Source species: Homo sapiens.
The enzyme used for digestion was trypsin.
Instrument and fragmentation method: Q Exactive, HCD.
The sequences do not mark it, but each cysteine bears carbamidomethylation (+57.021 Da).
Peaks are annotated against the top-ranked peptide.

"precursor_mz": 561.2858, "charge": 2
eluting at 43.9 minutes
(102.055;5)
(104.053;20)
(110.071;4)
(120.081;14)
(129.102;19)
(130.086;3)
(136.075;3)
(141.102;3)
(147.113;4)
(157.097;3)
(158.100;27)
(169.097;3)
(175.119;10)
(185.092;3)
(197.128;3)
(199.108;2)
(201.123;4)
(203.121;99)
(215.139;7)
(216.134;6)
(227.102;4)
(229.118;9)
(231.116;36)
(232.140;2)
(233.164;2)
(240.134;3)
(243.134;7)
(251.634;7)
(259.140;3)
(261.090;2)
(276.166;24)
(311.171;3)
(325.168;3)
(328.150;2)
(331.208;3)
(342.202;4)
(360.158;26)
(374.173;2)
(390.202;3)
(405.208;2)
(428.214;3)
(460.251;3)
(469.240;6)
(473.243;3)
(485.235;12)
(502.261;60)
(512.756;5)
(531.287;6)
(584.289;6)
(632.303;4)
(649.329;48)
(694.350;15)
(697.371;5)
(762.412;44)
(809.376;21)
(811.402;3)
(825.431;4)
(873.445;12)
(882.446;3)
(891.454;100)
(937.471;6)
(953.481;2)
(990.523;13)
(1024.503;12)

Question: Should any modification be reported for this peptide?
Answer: No, none.

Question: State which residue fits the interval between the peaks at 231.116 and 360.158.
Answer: With a residue mass of 129.043, glutamate (E) matches the gap of 129.042.

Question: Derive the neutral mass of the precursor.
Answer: First m/z − 1.00728, then × 2: 1120.557 Da.

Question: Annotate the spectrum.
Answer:
ion	m/z
y1 +R	175.119
y2 +T	276.166
y3 +E	405.208
y4 +P	502.261
y4²⁺	251.634
y5 +F	649.329
y5²⁺	325.168
y6 +L	762.412
y7 +E	891.454
y8 +V	990.523
b2 +MV	231.116
b3 +E	360.158
b4 +L	473.243
y2-NH3	259.140
y4-NH3	485.235
y5-NH3	632.303
y7-H2O	873.445
a2	203.121
int(PE-CO)	199.108
int(VE-CO)	201.123
int(EL-CO)	215.139
int(PE)	227.102
int(VE)	229.118
int(EL)	243.134
int(PET)	328.150
int(VEL)	342.202
int(FPE)	374.173
int(ELF)	390.202
Imm-E	102.055
Imm-M	104.053
Imm-F	120.081

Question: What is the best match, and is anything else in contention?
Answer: MVELFPETR
Reliability: 99%

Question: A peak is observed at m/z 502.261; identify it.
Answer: The signal at m/z 502.261 is annotated y4: the last 4 residues (PETR), charge 1+.

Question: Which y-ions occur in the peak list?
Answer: y1, y2, y3, y4, y5, y6, y7 and y8.